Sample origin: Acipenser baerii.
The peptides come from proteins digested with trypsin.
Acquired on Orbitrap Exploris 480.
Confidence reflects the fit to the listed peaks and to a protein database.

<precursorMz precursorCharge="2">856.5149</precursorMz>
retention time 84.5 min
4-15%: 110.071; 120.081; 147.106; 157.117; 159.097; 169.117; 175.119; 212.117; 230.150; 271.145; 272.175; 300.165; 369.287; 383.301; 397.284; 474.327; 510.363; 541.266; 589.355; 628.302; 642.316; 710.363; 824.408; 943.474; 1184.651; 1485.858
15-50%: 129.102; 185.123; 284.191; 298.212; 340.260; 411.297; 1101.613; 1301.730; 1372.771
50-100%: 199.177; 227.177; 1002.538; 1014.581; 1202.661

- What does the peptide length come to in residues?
  Residue count: 16.

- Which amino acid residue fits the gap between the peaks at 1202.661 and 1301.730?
  For a gap of 99.069, the match is valine (V), with residue mass 99.068.

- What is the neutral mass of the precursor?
  The calculation (m/z − 1.00728) × 2 returns 1711.015 Da.

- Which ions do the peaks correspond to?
  474.327 is y4+, 589.355 is y5+, 1014.581 is y9+, 1101.613 is y10+, 1202.661 is y11+, 1301.730 is y12+, 1372.771 is y13+, 1485.858 is y14+, 227.177 is b2+, 340.260 is b3+, 411.297 is b4+, 510.363 is b5+, 129.102 is y1-H2O+, 1184.651 is y11-H2O+, 199.177 is a2+, 383.301 is a4+, 298.212 is int. ILA, 397.284 is int. ILAV

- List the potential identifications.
    IILAVTSPNTIDTLIK - almost certain, 99%

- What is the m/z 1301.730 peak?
  m/z 1301.730 is labelled y12+, which refers to the last 12 residues (VTSPNTIDTLIK), charge 1+.

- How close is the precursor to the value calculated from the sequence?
  Expected m/z 856.5138; deviation +1.2 ppm.

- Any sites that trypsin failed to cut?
  None present.